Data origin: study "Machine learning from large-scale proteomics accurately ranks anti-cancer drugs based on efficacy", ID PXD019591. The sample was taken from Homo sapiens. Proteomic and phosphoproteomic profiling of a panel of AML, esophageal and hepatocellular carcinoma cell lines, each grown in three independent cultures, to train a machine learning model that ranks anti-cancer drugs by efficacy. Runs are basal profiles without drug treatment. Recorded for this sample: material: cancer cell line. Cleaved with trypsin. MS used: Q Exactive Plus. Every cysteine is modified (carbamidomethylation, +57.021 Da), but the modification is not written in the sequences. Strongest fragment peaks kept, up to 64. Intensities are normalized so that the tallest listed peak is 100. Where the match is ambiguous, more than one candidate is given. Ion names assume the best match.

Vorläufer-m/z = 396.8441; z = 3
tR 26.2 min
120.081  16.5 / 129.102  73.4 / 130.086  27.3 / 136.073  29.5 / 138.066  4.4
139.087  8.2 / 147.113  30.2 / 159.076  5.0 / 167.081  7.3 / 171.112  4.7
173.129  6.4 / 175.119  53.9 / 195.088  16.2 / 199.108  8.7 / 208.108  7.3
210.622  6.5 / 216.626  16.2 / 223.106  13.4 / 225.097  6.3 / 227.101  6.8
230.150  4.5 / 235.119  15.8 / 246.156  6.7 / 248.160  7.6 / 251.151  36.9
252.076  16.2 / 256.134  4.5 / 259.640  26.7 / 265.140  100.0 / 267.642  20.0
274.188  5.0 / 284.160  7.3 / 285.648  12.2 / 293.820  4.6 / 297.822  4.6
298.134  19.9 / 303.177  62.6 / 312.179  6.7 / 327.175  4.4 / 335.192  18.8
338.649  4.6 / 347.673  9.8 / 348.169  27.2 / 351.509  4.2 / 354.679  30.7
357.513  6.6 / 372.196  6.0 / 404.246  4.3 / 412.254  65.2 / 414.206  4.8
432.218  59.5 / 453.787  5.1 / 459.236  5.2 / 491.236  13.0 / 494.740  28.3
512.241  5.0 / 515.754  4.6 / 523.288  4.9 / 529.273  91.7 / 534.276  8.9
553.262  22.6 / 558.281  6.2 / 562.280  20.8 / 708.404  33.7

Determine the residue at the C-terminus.
Residue: arginine (R).

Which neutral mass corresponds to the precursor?
1187.510 Da, where the mass equals 3 times (m/z − 1.00728).

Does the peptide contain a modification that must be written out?
Yes, record phosphorylation on S3.

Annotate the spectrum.
y1 +R 175.119, y2 +Q 303.177, y3 +E 432.218, y4 +P 529.273, y4^2+ 265.140, b2 +GH 195.088, y3-H2O 414.206, y4-NH3 512.241, y4-H2O^2+ 256.134, b6-H3PO4 491.236

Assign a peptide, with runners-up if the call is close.
GHS(+79.97)IGGAPEQR
Probability correct: 98%
Other candidates: none in contention

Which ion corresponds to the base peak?
For m/z 265.140, the assignment is y4^2+: the last 4 residues (PEQR), charge 2+.